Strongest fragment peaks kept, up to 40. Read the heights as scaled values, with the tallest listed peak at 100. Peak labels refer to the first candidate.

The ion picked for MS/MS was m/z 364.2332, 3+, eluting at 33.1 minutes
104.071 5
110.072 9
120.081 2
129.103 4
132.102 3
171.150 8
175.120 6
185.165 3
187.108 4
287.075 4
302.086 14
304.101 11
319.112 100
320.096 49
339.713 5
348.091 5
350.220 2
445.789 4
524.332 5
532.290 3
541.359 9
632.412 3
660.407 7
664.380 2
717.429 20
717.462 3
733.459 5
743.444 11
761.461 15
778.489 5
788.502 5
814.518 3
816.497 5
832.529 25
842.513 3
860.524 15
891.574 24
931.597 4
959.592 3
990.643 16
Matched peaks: H immonium (110.072); y1 (132.102); a5 (632.412); b5 (660.407); a6 (733.459); b6-H2O (743.444); b6 (761.461); y7 (778.489); a7 (832.529); b7-H2O (842.513); b7 (860.524); a8 (931.597); b8 (959.592)
Peptide matches:
1) RRPLHTVVL (99%)
Chemical formula: C49H87N17O11; Precursor error: +0.6 ppm; Explained intensity: 25%; Cleavages seen: 5 of 8; Species: Homo sapiens; Order taken from the database: P3-H5

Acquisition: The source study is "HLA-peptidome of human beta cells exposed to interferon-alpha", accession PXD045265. organism=Homo sapiens. The sample: strain: ECN90 beta-cell line; material: pancreatic beta cells; treatment: interferon-alpha; fraction: odd HPLC fractions pool. The peptides were analyzed without enzymatic digestion. The data come from Q Exactive HF.